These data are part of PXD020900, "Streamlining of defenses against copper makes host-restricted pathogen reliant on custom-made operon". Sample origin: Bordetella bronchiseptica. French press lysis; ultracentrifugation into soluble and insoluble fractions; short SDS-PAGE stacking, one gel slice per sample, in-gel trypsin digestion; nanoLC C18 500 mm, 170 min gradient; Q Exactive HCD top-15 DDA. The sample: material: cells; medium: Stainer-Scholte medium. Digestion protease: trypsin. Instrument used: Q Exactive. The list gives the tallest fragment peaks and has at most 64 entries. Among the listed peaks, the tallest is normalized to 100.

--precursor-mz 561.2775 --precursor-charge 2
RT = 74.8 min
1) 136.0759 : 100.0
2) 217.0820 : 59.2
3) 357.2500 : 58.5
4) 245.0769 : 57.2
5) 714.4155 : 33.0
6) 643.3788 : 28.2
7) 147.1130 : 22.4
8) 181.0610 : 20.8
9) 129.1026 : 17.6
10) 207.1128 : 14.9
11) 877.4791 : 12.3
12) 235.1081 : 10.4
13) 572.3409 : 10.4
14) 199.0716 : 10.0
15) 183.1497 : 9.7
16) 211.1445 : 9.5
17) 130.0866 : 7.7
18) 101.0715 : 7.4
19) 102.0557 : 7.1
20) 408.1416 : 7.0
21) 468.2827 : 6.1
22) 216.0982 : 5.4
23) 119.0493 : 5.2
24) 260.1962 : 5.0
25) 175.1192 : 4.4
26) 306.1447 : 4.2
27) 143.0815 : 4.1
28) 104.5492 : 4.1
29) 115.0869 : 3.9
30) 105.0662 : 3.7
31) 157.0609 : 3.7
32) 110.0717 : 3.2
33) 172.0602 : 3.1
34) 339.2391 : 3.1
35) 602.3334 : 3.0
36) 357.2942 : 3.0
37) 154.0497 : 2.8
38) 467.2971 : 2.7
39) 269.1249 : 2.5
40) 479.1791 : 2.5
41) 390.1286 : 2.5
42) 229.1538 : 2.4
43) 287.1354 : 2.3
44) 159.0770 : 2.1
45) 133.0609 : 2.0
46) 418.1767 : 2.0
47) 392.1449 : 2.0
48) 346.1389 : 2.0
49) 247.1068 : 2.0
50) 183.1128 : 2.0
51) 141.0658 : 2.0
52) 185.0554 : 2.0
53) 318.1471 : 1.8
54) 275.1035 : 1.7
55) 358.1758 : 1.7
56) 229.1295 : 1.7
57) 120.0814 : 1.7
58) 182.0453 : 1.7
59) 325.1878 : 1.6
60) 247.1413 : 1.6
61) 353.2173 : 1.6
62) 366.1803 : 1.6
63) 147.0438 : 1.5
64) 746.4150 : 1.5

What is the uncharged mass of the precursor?
1120.540 Da = 2 × (m/z − 1.00728).

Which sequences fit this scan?
1. DEYAASQPLK [99%]

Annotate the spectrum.
immonium Q (101.0715), immonium E (102.0557), AA-CO internal (115.0869), y1-H2O (129.1026), y1-NH3 (130.0866), immonium Y (136.0759), AS-H2O internal (141.0658), AA internal (143.0815), y1 (147.1130), AS internal (159.0770), PL-CO internal (183.1497), YA-CO internal (207.1128), PL internal (211.1445), SQ internal (216.0982), a2 (217.0820), YA internal (235.1081), b2 (245.0769), y2 (260.1962), ASQ-H2O internal (269.1249), ASQ internal (287.1354), YAA internal (306.1447), y3-H2O (339.2391), y3 (357.2500), b3-H2O (390.1286), b3 (408.1416), y4-H2O (467.2971), y4-NH3 (468.2827), b4 (479.1791), y5 (572.3409), y6 (643.3788), y7 (714.4155), y8 (877.4791)

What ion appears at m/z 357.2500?
m/z 357.2500, ion y3, the last 3 residues (PLK), charge 1+.

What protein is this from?
Adenosylhomocysteinase (ahcY, Q7WQX5), residues 42 to 51.

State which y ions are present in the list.
y1, y2, y3, y5, y6, y7 and y8.

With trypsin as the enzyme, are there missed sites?
There are none.